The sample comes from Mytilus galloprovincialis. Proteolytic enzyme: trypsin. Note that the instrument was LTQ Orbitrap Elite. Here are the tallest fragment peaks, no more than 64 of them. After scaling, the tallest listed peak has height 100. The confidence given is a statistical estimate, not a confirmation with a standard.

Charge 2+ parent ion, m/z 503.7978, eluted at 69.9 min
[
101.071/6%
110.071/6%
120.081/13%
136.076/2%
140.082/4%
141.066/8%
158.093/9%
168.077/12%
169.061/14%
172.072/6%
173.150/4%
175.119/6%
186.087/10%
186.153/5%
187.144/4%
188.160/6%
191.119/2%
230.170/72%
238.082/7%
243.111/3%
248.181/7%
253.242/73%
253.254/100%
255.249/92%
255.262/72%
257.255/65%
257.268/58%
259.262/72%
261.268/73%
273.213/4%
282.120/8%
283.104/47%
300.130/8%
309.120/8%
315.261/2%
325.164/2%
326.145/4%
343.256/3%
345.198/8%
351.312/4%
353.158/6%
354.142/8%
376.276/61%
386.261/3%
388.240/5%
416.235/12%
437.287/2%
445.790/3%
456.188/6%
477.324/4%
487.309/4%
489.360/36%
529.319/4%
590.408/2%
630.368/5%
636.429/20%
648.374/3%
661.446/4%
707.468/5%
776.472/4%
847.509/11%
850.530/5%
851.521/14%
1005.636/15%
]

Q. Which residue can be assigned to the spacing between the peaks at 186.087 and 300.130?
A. That is a gap of 114.043, so it matches asparagine (N) (residue mass 114.043).

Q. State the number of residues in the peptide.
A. 7 residues.

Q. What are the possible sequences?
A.
* QGNAFIK[TMT6plex] (0.99)

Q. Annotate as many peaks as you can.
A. 101.071: a1+; 120.081: F immonium; 158.093: a2+; 168.077: b2-H2O+; 169.061: b2-NH3+; 186.087: b2+; 230.170: tag ion; 243.111: int GNA; 282.120: b3-H2O+; 283.104: b3-NH3+; 300.130: b3+; 353.158: b4-H2O+; 354.142: b4-NH3+; 376.276: y1+; 489.360: y2+; 636.429: y3+; 707.468: y4+

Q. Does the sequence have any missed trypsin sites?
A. Missed cleavages: none.

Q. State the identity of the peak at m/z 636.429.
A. Peak at m/z 636.429, assigned y3+: the last 3 residues (FIK), charge 1+.

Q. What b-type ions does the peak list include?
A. b2 and b3.

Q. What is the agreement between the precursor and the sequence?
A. Using the theoretical m/z of 503.7978, one obtains an error of 0.0 ppm.